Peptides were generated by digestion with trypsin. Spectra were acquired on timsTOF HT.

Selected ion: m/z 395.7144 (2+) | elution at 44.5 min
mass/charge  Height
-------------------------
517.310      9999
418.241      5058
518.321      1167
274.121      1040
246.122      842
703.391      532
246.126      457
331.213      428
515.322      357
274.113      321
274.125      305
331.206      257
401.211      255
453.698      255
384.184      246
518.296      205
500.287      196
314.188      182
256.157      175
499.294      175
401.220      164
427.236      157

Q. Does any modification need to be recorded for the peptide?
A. No, nothing to report.

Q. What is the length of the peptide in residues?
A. The peptide is 7 residues long.

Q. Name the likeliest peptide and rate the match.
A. SWVSVGR - 99%

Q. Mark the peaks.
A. 246.122 -> a2, 274.121 -> b2, 331.206 -> y3, 401.211 -> y4-NH3, 418.241 -> y4, 499.294 -> y5-H2O, 500.287 -> y5-NH3, 517.310 -> y5, 703.391 -> y6

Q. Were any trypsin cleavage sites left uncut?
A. No, none.

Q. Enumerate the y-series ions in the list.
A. y3, y4, y5 and y6.

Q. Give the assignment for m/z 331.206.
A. It is y3 at m/z 331.206: the last 3 residues (VGR), charge 1+.